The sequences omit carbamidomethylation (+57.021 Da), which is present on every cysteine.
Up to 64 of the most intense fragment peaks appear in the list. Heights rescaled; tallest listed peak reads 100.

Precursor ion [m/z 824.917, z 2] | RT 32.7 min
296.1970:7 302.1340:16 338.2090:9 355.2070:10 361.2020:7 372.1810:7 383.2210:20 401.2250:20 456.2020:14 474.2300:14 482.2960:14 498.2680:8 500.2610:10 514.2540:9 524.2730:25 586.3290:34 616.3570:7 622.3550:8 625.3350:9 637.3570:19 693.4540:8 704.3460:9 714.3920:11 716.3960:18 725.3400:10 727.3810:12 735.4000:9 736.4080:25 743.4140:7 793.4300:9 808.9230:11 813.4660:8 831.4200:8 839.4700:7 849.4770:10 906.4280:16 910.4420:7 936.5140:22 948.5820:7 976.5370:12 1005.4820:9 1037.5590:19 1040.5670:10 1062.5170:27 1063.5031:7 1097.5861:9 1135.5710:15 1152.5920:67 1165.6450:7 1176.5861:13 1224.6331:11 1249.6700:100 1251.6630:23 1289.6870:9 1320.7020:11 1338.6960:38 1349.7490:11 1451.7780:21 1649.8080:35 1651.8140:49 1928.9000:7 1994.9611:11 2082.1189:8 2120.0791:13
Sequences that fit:
- TMLQIGVM[Oxidation]PMLNER (0.55)
- TMLQIGVMPM[Oxidation]LNER (0.35)
The site of the modification is ambiguous.
Protein: Phospholipid transfer protein (PLTP, P55058)
Explained peaks for the leading candidate:
* 474.2300 = b4
* 514.2540 = y4-NH3
* 743.4140 = b7
* 906.4280 = y7
* 1005.4820 = y8
* 1062.5170 = y9
Apparently also in the isolation window: ETAVDGELVVLYDVK [z=2] - b3 302.1340, y4 524.2730, y5 637.3570, y8 948.5820, y11 1249.6700

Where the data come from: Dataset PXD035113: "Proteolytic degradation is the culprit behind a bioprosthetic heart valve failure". organism=Homo sapiens. Digestion of the proteins employed trypsin. MS instrument: maXis.